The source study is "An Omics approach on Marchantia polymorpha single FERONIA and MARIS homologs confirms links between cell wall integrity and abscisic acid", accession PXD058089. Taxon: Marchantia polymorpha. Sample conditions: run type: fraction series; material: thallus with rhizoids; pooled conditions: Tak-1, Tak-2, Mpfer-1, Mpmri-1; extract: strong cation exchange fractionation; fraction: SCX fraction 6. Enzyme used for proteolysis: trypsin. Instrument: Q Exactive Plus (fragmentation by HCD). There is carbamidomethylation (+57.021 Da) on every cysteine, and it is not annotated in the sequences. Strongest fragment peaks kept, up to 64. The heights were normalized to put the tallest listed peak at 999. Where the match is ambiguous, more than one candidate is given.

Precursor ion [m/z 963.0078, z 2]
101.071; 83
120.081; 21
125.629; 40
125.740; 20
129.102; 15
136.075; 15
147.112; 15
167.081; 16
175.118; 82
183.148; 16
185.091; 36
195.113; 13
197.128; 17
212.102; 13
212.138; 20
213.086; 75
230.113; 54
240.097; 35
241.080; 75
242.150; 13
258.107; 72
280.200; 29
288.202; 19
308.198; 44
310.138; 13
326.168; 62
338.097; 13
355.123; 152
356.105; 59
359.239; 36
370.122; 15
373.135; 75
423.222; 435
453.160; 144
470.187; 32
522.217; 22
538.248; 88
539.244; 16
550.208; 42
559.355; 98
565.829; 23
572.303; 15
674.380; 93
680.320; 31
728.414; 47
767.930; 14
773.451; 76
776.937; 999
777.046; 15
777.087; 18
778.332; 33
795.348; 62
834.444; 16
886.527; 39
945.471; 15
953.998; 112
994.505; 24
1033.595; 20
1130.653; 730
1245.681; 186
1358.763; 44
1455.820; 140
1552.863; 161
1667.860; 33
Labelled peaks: y1+ 175.12, y2+ 288.20, y3+ 359.24, y5+ 559.36, y6+ 674.38, y7+ 773.45, y8+ 886.53, y9+ 1033.60, y10+ 1130.65, y10++ 565.83, y11+ 1245.68, y12+ 1358.76, y13+ 1455.82, y13++ 728.41, y14+ 1552.86, y14++ 776.94, y15++ 834.44, b2+ 258.11, b3+ 373.14, b4+ 470.19, b6+ 680.32, b7+ 795.35, y14-H2O++ 767.93, b2-H2O+ 240.10, b2-NH3+ 241.08, b3-H2O+ 355.12, b3-NH3+ 356.11, b4-NH3+ 453.16, b5-NH3+ 550.21, a1+ 101.07, a2+ 230.11, precursor-H2O++ 954.00, internal-DP-CO 185.09, internal-PP 195.11, internal-DP 213.09, internal-PPL 308.20, internal-DPP 310.14, internal-PLD 326.17, internal-DPPL 423.22, internal-PFLVD 572.30, imm. F 120.08
Peptide: QEDPPLDPFLVDSLAIR [0.99]
Modified residues: none
Elemental formula: C87H137N21O28
Precursor error: +3.6 ppm